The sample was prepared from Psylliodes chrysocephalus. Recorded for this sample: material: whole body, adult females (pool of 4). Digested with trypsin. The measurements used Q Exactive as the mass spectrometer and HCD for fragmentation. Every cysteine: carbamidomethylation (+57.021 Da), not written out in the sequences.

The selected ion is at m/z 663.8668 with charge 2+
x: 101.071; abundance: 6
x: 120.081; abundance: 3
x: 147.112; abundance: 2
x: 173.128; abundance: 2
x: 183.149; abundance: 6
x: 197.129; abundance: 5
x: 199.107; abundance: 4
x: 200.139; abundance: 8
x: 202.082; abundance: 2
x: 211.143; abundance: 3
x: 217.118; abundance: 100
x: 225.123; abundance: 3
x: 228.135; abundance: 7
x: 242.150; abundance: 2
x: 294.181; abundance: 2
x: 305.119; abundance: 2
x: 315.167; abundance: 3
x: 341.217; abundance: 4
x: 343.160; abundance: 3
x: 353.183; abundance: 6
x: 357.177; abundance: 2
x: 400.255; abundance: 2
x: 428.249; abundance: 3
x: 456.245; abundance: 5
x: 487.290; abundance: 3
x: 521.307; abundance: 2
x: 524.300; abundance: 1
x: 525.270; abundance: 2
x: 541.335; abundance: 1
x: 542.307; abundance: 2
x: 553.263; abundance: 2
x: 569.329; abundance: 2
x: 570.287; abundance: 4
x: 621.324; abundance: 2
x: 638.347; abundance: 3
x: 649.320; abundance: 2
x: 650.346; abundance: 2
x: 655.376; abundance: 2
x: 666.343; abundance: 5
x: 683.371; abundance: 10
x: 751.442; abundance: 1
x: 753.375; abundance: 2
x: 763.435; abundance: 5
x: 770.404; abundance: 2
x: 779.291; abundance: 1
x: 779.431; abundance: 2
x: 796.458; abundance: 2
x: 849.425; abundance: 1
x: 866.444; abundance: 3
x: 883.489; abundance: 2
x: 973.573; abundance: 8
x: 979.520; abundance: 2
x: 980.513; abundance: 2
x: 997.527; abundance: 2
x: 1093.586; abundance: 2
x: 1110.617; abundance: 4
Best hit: NLLDNILSNIPT
Probability: 0.99
Not ruled out: -
Theoretical neutral mass: 1325.7191 Da
Mass error: -0.0 ppm
Bonds covered: 9 of 11
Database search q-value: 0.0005
Source protein: Hemolymph juvenile hormone binding protein (PSYICH_LOCUS113, A0A9P0CGA9)
Species: Psylliodes chrysocephalus
Measured neutral mass: 1325.719 Da
Termini: one end was not made by the enzyme
Peaks accounted for: {"217.118": "y2", "228.135": "b2", "341.217": "b3", "456.245": "b4", "570.287": "b5", "683.371": "b6", "796.458": "b7", "883.489": "b8", "997.527": "b9", "1110.617": "b10", "199.107": "y2-H2O", "553.263": "b5-NH3", "666.343": "b6-NH3", "779.431": "b7-NH3", "979.520": "b9-H2O", "980.513": "b9-NH3", "1093.586": "b10-NH3", "200.139": "a2", "428.249": "a4", "655.376": "a6", "183.149": "int(IP-CO)", "202.082": "int(SN)", "211.143": "int(IP)", "315.167": "int(LSN)", "343.160": "int(LDN)"}